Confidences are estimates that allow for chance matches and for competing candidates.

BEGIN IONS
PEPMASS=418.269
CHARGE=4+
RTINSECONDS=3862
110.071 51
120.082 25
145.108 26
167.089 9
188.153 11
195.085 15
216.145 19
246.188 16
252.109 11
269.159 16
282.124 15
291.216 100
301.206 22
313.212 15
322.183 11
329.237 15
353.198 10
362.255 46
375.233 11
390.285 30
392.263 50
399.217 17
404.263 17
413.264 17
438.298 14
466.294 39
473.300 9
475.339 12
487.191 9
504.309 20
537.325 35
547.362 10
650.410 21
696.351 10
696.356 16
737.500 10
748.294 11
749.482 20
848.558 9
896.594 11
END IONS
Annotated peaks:
- imm(H), 110.071
- tag ion, 145.108
- a1, 188.153
- b1, 216.145
- y1, 291.216
- b2, 353.198
- y2, 362.255
- b5-H2O++, 404.263
- b5++, 413.264
- y3, 475.339
- b7-H2O++, 504.309
Top hit: (itraq4)-AHK(itraq4)LSVTVAIAK(itraq4) [secure, 99%]
Modified residues: an iTRAQ 4-plex tag on the N-terminus, an iTRAQ 4-plex tag on K3 and an iTRAQ 4-plex tag on K12
Molecular formula: C68[13C]9H136N19[15N]3O18
Calculated monoisotopic mass: 1669.0616 Da
Matched intensity: 40%
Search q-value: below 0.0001
Protein: Dihydrolipoamide acetyltransferase component of pyruvate dehydrogenase complex (DN052_11580, A0A2W1K2N6)
Residues: 337-348
Protein's organism: Acidithiobacillus ferrooxidans
Stretches of unproven order: K3-S5, V6-A9

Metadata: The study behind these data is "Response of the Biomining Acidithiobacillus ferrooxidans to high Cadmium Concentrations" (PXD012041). This sample is of Acidithiobacillus ferrooxidans ATCC 53993 origin. Sample details: strain: ATCC 53993; material: cells; itraq mix: control (114), adapted to 100 mM CdSO4 (115), 60 min shock in 75 mM CdSO4 (116). Digestion enzyme: trypsin. Mass spectrometer: TripleTOF 5600.